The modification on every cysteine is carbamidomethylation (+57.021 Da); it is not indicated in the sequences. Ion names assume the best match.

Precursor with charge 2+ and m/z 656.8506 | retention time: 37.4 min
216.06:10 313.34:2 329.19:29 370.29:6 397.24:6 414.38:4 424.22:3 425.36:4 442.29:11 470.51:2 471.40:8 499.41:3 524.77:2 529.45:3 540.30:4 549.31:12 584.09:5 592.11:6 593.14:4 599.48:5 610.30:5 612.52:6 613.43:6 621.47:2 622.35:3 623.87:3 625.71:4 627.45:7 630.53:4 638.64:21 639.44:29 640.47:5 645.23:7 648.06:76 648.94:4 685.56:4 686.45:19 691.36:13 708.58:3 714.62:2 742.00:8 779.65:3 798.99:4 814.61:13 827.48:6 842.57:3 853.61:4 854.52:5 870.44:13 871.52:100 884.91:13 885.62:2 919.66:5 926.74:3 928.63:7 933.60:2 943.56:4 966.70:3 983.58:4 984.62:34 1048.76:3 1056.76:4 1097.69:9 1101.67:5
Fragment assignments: 313.34 y3 +TGK(+8.01), 370.29 y4 +G, 686.45 y7 +SQT, 814.61 y8 +Q, 871.52 y9 +G, 984.62 y10 +I, 1097.69 y11 +L, 549.31 y11^2, 216.06 b2 +TN, 329.19 b3 +L, 442.29 b4 +I, 499.41 b5 +G, 627.45 b6 +Q, 842.57 b8 +SQ, 943.56 b9 +T, 1101.67 b11 +GT, 854.52 y9-17, 425.36 b4-17, 983.58 b10-17, 414.38 a4, 471.40 y5 or a5, 648.06 precursor-18^2
Best match: TNLIGQSQTGTGK(+8.01)
Confidence in the match: 99%
Other candidates: -
Modifications: a heavy SILAC label on K13 | Calculated monoisotopic mass: 1311.6874 Da | Share of listed intensity explained: 60% | Bond coverage: 9 of 12 | Protein's organism: Staphylococcus aureus | Precursor neutral mass: 1311.687 Da | Order not fixed by the main ion series: T1-N2, S7-Q8, G12-K13

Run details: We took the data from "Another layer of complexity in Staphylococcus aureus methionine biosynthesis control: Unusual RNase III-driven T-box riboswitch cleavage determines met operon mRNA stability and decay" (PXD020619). In terms of species, the sample is from Staphylococcus aureus subsp. aureus str. Newman. Proteolysis was carried out with trypsin. Fragmentation technique: CID. The fragment scans are low resolution (about ±0.5 m/z).